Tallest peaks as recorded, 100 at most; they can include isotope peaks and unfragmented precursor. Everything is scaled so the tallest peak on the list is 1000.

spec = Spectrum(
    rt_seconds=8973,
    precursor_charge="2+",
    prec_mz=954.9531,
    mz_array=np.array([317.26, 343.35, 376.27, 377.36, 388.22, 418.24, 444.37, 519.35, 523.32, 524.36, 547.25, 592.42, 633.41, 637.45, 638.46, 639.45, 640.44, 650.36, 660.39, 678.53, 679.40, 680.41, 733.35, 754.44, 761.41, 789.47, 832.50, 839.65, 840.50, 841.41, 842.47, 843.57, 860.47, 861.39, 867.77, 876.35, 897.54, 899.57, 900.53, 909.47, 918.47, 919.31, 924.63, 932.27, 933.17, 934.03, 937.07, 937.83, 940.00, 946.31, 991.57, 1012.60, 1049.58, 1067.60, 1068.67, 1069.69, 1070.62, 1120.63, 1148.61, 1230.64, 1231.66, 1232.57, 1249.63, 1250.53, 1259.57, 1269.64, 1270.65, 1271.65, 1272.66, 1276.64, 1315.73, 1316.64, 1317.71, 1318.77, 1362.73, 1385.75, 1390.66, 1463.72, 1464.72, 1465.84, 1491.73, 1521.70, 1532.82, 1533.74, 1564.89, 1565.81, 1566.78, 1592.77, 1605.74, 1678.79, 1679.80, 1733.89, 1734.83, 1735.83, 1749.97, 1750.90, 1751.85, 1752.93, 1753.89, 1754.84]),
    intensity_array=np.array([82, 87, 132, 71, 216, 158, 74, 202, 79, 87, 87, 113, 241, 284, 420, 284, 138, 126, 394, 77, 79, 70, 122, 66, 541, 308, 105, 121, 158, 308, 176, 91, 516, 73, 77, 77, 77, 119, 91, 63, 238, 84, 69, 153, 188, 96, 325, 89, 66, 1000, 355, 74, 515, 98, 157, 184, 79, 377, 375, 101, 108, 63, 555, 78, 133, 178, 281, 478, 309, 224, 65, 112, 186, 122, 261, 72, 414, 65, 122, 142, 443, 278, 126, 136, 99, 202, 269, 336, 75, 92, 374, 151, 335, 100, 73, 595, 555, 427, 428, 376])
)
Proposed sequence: (+229.16)-SAMNQVMEELENER (prob. 99%)
Mods: a TMT 6/10/11-plex tag on the N-terminus
Molecular formula: C74[13C]4H130N21[15N]O29S2
Monoisotopic mass: 1907.8920 Da
Precursor mass error: -0.2 ppm
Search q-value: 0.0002
Neutral mass: 1907.892 Da
Residues whose order the peaks leave open: none
Peak identities: 946.31: prec-18^2, 1249.63: b9, 761.41: b5, 860.47: b6, 1049.58: y8, 1491.73: b11, 1390.66: y11, 660.39: y5, 1120.63: b8, 1148.61: y9, 991.57: b7, 1592.77: y13, 1734.83: b13, 789.47: y6, 1521.70: y12, 1362.73: b10, 633.41: b4, 918.47: y7, 1276.64: y10, 388.22: b2, 519.35: b3, 418.24: y3, 1259.57: y10-17, 733.35: a5, 1231.66: b9-18, 832.50: a6, 1735.83: b13 iso1, 547.25: y4, 919.31: y7 iso1, 317.26: b1, 1250.53: b9 iso1, 1605.74: b12, 861.39: b6 iso1, 1463.72: a11

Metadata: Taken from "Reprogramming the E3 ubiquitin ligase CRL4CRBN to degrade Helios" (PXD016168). Derived from Homo sapiens. Experimental condition: run type: fraction series; strain: Jurkat; material: cells; health: T-cell acute lymphoblastic leukemia cell line; time: 4 hours; tmt channels: vehicle (DMSO) x3, ALV1 1 µM, ALV2 1 µM; fraction: 22. Digestion enzyme: trypsin. Fragmentation by CID; spectra measured on Orbitrap Fusion Lumos. Expect fragment mass errors of up to 0.5 m/z.